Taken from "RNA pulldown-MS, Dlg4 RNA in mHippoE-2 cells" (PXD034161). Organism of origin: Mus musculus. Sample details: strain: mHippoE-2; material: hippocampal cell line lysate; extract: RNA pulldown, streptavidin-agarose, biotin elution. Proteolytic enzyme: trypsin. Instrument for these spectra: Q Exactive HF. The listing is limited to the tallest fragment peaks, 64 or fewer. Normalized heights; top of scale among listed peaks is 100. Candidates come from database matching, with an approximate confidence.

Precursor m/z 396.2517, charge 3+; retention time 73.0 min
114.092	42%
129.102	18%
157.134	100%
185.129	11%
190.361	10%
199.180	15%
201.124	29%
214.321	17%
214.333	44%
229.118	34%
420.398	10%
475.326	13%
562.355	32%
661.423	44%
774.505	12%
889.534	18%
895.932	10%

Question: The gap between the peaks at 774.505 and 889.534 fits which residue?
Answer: The gap comes to 115.029. The residue that fits is aspartate (D), residue mass 115.027.

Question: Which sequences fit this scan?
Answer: ALIDIVSSLKK
Confidence in the match: 99%

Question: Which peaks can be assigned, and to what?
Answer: y1-18 = 129.10 | a2 = 157.13 | b2 = 185.13 | SL internal = 201.12 | ID internal = 229.12 | y4 = 475.33 | y5 = 562.36 | y6 = 661.42 | y7 = 774.51 | y8 = 889.53

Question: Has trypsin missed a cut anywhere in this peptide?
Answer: missed=1; after K10.